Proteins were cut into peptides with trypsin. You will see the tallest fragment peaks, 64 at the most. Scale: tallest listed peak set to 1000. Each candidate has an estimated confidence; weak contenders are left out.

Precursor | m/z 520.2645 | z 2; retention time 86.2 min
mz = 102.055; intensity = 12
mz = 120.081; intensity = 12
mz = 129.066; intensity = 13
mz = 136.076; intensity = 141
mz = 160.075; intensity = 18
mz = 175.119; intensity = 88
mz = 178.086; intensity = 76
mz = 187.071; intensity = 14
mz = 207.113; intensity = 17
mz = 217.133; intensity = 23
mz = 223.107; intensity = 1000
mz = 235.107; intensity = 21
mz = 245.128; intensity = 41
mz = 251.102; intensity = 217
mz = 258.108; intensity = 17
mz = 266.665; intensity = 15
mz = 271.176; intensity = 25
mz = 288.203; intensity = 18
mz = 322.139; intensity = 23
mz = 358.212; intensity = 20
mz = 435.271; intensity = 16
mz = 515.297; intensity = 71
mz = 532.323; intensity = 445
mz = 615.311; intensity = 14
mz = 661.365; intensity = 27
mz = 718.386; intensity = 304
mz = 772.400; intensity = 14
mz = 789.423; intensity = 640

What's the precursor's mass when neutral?
1038.514 Da; that is (m/z − 1.00728) times 2.

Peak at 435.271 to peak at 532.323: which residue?
The spacing comes out at 97.052. That corresponds to proline (P), residue mass 97.053.

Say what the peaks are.
175.12 [y1 +R] | 288.20 [y2 +L] | 435.27 [y3 +F] | 532.32 [y4 +P] | 266.67 [y4^2+] | 661.37 [y5 +E] | 718.39 [y6 +G] | 789.42 [y7 +A] | 251.10 [b2 +SY] | 322.14 [b3 +A] | 271.18 [y2-17] | 515.30 [y4-17] | 772.40 [y7-17] | 223.11 [a2] | 129.07 [int. AG] | 187.07 [int. GE] | 207.11 [int. YA-28] | 217.13 [int. PF-28] | 235.11 [int. YA] | 245.13 [int. PF] | 258.11 [int. AGE] | 358.21 [int. PFL] | 102.06 [E immonium] | 120.08 [F immonium] | 136.08 [Y immonium]

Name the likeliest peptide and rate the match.
SYAGEPFLR
Assignment confidence: 0.99
Could also be: none in contention

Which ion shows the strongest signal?
The peak at m/z 223.107 is a2: the first 2 residues (SY), charge 1+, minus CO.

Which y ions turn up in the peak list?
y1, y2, y3, y4, y5, y6 and y7.

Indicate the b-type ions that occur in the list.
b2 and b3.